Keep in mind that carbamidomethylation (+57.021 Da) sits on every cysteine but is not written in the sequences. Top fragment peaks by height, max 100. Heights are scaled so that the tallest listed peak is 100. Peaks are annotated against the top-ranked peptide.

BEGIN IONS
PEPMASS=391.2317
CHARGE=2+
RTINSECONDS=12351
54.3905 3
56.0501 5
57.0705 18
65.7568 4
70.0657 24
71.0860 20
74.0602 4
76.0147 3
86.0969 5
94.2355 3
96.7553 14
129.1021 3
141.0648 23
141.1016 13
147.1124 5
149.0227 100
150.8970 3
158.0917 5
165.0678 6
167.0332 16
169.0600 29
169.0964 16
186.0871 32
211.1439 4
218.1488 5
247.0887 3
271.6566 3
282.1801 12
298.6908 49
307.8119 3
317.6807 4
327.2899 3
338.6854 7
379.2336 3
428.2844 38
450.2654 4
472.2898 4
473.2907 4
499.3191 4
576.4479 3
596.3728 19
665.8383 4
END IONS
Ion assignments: y1 +K at 147.1124, y2 +A at 218.1488, y4 +PL at 428.2844, y5 +A at 499.3191, y6 +P at 596.3728, y6++ at 298.6908, b2 +AN at 186.0871, y1-H2O at 129.1021, b2-NH3 at 169.0600, a2 at 158.0917, int. PA-CO at 141.1016, int. PA at 169.0964, int. PL at 211.1439, int. APL at 282.1801, int. PAPL at 379.2336, int. PAPLA at 450.2654, Imm-P at 70.0657, Imm-L/I at 86.0969
Proposed peptide: ANPAPLAK
ID confidence: 99%
Lower-ranked matches: none close
Elemental formula: C35H60N10O10
Calculated mass: 780.4494 Da
Bonds covered: 5 of 7
Measured neutral mass: 780.449 Da

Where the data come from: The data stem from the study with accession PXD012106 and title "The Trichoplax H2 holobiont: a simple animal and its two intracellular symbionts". This sample is of Trichoplax sp. H2 origin. Experimental condition: material: whole animals. Proteins were cut into peptides with trypsin. Measured on Q Exactive (HCD).